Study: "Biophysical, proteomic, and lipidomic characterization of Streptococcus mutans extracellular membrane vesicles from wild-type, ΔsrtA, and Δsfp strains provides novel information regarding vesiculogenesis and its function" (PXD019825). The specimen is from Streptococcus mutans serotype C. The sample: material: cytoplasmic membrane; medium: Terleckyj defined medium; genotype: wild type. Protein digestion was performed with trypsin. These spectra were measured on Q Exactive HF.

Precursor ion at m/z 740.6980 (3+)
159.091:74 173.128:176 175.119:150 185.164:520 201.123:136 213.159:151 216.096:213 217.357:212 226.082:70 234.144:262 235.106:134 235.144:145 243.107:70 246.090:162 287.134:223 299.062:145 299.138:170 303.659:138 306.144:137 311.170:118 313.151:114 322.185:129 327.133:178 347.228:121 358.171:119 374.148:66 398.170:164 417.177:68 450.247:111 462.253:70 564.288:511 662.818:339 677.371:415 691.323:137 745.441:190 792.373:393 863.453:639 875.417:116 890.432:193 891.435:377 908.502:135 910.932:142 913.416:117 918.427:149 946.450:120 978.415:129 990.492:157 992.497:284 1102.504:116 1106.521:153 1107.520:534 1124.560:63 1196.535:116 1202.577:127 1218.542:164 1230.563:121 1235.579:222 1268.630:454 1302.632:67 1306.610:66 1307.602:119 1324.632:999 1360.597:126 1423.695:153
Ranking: not identified